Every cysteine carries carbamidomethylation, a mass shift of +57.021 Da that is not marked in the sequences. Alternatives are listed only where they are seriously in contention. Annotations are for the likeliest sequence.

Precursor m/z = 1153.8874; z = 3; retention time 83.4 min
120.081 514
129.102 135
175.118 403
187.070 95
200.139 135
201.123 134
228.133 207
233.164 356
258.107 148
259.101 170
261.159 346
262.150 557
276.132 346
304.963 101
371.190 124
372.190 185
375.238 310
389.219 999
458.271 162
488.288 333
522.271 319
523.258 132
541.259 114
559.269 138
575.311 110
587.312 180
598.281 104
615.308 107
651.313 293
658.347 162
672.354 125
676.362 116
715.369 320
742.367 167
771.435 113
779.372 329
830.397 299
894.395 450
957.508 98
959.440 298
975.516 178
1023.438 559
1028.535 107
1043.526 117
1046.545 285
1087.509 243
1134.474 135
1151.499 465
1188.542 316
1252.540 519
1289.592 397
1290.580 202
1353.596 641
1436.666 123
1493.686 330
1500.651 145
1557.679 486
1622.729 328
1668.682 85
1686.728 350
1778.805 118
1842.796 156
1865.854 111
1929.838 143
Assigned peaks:
y1: 175.12
y2: 262.15
y3: 375.24
y4: 522.27
y5: 651.31
y6: 779.37
y7: 894.40
y8: 1023.44
y9: 1151.50
y10: 1252.54
y11: 1353.60
y12: 1500.65
y13: 1557.68
y14: 1686.73
y16: 1842.80
y17: 1929.84
b2: 261.16
b3: 389.22
b4: 488.29
b5: 575.31
b6: 676.36
b9: 975.52
b10: 1046.55
y4-CH4SO: 458.27
y5-CH4SO: 587.31
y6-CH4SO: 715.37
y7-CH4SO: 830.40
y8-CH4SO: 959.44
y9-NH3: 1134.47
y10-CH4SO: 1188.54
y11-CH4SO: 1289.59
y12-CH4SO: 1436.67
y13-CH4SO: 1493.69
y14-CH4SO: 1622.73
y16-CH4SO: 1778.81
y17-CH4SO: 1865.85
b3-NH3: 372.19
b6-H2O: 658.35
b7-H2O: 771.44
b9-H2O: 957.51
b10-H2O: 1028.54
a2: 233.16
internal DA: 187.07
internal QV-CO: 200.14
internal LS: 201.12
internal QV: 228.13
internal QE: 258.11
internal SGN: 259.10
internal FQ: 276.13
internal LDAA: 371.19
imm F: 120.08
Proposed peptide: LFQVSTLDAALSGNLSGVEGFTTQEDQEM[Oxidation]LSR
Confidence: 0.99
Not ruled out: none found
PTMs: oxidation on M29; Calculated mass: 3458.6511 Da; Precursor mass error: -3.1 ppm; Intensity explained: 89%; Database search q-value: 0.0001; Species: Mus musculus; Residues whose order the peaks leave open: L1-F2, L7-A9, L11-L15, G17-V18

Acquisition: Species of origin: Mus musculus. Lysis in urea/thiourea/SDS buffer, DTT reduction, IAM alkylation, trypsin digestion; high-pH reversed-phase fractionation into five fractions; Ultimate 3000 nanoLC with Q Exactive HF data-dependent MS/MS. Experimental condition: material: male germ cells; fraction: fraction 3. Digestion: trypsin. The spectra come from Q Exactive HF, and fragmentation was by HCD.